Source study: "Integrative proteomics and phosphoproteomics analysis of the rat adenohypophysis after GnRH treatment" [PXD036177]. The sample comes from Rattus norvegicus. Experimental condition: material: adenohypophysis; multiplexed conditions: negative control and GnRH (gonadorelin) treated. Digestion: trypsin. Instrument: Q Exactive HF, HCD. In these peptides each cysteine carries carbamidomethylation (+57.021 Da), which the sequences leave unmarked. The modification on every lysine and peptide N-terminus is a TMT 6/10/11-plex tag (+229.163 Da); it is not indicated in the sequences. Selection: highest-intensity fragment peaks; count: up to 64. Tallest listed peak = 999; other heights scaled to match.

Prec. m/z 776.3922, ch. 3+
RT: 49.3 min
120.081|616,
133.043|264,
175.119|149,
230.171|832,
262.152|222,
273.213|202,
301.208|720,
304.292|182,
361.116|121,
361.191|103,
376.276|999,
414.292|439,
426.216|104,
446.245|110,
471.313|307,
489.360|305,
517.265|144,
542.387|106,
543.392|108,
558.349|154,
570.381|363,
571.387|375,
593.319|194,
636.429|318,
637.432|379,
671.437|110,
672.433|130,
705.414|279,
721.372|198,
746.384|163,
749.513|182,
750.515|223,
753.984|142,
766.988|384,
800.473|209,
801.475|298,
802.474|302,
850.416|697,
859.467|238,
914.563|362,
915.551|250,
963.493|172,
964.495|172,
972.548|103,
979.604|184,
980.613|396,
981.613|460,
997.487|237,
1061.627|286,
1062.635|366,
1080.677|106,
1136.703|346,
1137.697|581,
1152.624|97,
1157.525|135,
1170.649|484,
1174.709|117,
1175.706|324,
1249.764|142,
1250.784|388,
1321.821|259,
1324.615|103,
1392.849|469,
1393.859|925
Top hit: SEFQEFCPTILQQLDSR, probability 0.99
Molecular formula: C99[13C]4H160N25[15N]O33S; Calculated monoisotopic mass: 2326.1466 Da; Bonds covered: 11 of 16; Measured neutral mass: 2326.155 Da
Identified fragments: 230.171 [cleaved tag], 850.416 [b5], 120.081 [immonium F], 1170.649 [y10], 133.043 [immonium C(cam)], 859.467 [y7], 997.487 [b6], 262.152 [y2], 721.372 [b4], 593.319 [b3], 746.384 [y6], 175.119 [y1], 1157.525 [b7], 446.245 [b2], 972.548 [y8], 1152.624 [y10-H2O]
Another precursor seems to contribute: ALGVTEIFIK, charge 2, m/z 774.99; its peaks: 376.276 [y1], 414.292 [b2], 471.313 [b3], 489.360 [y2], 570.381 [b4], 636.429 [y3], 749.513 [y4], 800.473 [b6], 979.604 [y6]